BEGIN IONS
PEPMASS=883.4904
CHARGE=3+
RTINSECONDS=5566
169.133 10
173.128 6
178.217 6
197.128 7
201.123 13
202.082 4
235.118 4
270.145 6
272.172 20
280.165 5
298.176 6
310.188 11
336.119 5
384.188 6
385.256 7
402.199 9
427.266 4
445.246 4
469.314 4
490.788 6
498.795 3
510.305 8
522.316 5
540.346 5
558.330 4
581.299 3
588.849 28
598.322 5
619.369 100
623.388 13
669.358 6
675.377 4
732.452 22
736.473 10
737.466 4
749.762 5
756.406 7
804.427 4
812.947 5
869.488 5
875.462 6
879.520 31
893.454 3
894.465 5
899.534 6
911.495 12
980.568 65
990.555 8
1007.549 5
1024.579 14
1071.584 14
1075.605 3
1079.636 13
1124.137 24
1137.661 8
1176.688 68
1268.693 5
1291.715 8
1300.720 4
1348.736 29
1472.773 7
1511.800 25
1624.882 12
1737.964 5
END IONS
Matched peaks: 272.172 is y2; 385.256 is y3; 522.316 is y4; 619.369 is y5; 310.188 is y5++; 732.452 is y6; 879.520 is y7; 980.568 is y8; 490.788 is y8++; 1079.636 is y9; 1176.688 is y10; 588.849 is y10++; 1291.715 is y11; 1348.736 is y12; 1511.800 is y13; 756.406 is y13++; 1624.882 is y14; 812.947 is y14++; 1737.964 is y15; 869.488 is y15++; 990.555 is y16++; 1075.605 is y18++; 1124.137 is y19++; 201.123 is b2; 402.199 is b4; 598.322 is b6; 669.358 is b7; 911.495 is b8; 1024.579 is b9; 1137.661 is b10; 1300.720 is b11; 1472.773 is b13; 804.427 is y14-NH3++; 270.145 is b3-H2O; 384.188 is b4-H2O; 581.299 is b6-NH3; 894.465 is b8-NH3; 1007.549 is b9-NH3; 173.128 is a2; 169.133 is internal-PV-CO; 197.128 is internal-PV; 202.082 is internal-SN; 235.118 is internal-PH; 280.165 is internal-PVT-H2O; 298.176 is internal-PVT; 336.119 is internal-YGD; 427.266 is internal-AK[GG]I; 445.246 is internal-PVTF; 469.314 is internal-K[GG]II; 510.305 is internal-PVAK[GG]; 558.330 is internal-PVTFL; 623.388 is internal-PVAK[GG]I; 736.473 is internal-PVAK[GG]II
Rank 1: ISSNPVAK[GG]IIYGDPVTFLPHLPR (confidence 99%)
Modifications: a diglycine remnant of ubiquitin on K8
Calculated monoisotopic mass: 2647.4486 Da
Precursor error: +0.3 ppm
Matched intensity: 92%
Protein: E3 ubiquitin-protein ligase RNF213 (RNF213, Q63HN8)
Protein positions: 4709-4731
Order taken from the database: I1-S2, S3-N4, P22-R23

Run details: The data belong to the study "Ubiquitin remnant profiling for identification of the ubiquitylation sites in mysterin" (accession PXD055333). The biological material was derived from Homo sapiens. Recorded for this sample: strain: HEK293T; material: cells; genotype: mysterin RING finger and RZ finger mutant (H4014N/H4509A) overexpression; extract: K-ε-GG ubiquitin remnant peptide enrichment. Digest: trypsin. Data were collected with HCD fragmentation on Orbitrap Fusion Lumos.